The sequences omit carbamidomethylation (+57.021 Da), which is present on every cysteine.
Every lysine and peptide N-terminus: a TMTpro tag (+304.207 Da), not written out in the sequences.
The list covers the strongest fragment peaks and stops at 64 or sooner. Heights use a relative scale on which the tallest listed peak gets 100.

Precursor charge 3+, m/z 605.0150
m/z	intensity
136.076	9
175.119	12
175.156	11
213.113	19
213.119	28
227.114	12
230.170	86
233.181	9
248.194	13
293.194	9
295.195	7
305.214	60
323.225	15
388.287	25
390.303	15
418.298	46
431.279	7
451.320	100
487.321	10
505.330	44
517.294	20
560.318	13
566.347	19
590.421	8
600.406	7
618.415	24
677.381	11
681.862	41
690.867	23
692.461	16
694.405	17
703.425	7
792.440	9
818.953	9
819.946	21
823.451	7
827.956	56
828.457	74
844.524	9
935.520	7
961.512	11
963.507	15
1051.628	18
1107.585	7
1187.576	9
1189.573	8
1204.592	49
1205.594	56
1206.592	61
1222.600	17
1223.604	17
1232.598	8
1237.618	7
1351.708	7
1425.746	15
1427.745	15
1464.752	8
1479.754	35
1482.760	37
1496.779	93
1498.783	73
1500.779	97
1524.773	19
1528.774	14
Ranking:
#1 LSISREEQDK - confident
Modified residues: only the fixed ones
Formula: C65[13C]14H135N17[15N]4O26
Bonds covered: 8 of 9
Protein: Acetyl-CoA acetyltransferase, mitochondrial (Acat1, P17764)
Protein's organism: Rattus norvegicus
Observed mass: 1812.023 Da
Residues the ladder does not order: S4-R5
Annotated peaks:
y1	451.320
y2	566.347
y3	694.405
y4	823.451
b1	418.298
b2	505.330
b3	618.415
b5²⁺	431.279
b7²⁺	560.318
b9²⁺	681.862
y3-NH3	677.381
b2-H2O	487.321
b3-H2O	600.406
b5-NH3	844.524
a1	390.303
a3	590.421
intact tag	305.214

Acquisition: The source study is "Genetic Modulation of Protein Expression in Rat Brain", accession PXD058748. The sample was prepared from Rattus norvegicus. Experimental condition: material: whole brain. Cleavage enzyme: trypsin. For these measurements the instrument was Orbitrap Fusion and fragmentation was done by HCD.